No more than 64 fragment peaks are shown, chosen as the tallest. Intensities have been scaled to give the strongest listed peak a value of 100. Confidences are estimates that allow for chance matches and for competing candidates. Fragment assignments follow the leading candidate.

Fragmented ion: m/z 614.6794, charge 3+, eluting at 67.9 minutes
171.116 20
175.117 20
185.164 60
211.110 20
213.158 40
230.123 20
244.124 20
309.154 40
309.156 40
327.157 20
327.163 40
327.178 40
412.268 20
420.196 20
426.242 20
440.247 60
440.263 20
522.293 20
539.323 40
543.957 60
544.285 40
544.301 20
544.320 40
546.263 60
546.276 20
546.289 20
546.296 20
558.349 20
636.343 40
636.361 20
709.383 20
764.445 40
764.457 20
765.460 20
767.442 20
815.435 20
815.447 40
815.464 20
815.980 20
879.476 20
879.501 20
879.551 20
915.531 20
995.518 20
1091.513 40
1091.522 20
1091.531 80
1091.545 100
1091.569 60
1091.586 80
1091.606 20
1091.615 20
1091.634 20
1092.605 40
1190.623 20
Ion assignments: 175.117: y1, 185.164: a2, 213.158: b2, 309.156: PTQ-H2O internal, 327.163: PTQ internal, 440.247: LPTQ internal, 522.293: b5-NH3, 539.323: b5, 543.957: y14^3, 546.276: y9^2, 636.343: y5, 764.445: y6, 815.435: y14^2, 879.476: y7, 1091.545: y9, 1190.623: y10
Shortlist:
  VLPTQLVPDDKGQYLR: 0.99
Modified residues: none
Chemical formula: C83H136N22O25
Error: +6.3 ppm
Matched intensity: 36%
Bond coverage: 8 of 15
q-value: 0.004
Protein: Phosphoribulokinase, chloroplastic (PRKA, P19824)
Taxon: Chlamydomonas reinhardtii
Measured neutral mass: 1841.016 Da
Cleavage: one end was not made by the enzyme
Residues the ladder does not order: V1-L2, P3-Q5, P8-D9, G12-L15

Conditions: Species of origin: Chlamydomonas reinhardtii. Proteolysis was carried out with trypsin. The instrument was TripleTOF 5600.